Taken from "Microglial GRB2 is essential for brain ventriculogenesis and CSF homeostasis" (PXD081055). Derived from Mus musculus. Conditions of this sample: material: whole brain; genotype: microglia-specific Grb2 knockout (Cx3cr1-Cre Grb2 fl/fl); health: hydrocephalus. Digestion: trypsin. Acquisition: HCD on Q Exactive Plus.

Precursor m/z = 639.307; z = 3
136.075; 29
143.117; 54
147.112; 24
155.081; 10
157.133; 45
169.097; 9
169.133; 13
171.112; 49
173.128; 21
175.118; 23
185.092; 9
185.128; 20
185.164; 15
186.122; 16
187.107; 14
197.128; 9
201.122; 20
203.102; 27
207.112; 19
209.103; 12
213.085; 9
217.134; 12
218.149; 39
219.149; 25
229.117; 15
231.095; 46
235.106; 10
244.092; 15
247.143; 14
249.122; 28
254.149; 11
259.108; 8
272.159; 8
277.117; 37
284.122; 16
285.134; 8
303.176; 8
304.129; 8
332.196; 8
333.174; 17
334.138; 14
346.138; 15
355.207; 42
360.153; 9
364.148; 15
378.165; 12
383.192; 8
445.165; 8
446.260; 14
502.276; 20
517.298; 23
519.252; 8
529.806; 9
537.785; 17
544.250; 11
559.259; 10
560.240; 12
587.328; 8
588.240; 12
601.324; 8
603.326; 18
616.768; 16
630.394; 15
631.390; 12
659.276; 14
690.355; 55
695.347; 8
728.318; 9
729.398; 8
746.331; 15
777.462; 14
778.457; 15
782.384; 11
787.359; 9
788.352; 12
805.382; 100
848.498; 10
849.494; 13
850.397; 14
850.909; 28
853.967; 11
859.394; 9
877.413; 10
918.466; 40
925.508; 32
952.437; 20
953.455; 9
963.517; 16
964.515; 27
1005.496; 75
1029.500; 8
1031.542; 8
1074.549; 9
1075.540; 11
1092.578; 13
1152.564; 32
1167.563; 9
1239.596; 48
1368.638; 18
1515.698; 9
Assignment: VATEFESFSLDSTFHAK, very strong
PTMs: none
Chemical formula: C87H126N20O29
Monoisotopic mass: 1914.9000 Da
Matched intensity: 40%
Cleavages seen: 15 of 16
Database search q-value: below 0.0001
Species: Mus musculus
Assignments: {"805.382": "y7", "1005.496": "y9", "690.355": "y6", "143.117": "a2", "171.112": "b2", "1239.596": "y11", "355.207": "y3", "918.466": "y8", "218.149": "y2", "1152.564": "y10", "147.112": "y1", "502.276": "y4", "201.122": "y2-NH3", "603.326": "y5", "1368.638": "y12", "346.138": "int. FES-H2O", "746.331": "b7-H2O", "364.148": "int. FES", "788.352": "y7-NH3", "378.165": "int. TEF", "254.149": "b3-H2O", "1515.698": "y13", "360.153": "int. TEF-H2O", "272.159": "b3", "383.192": "b4-H2O"}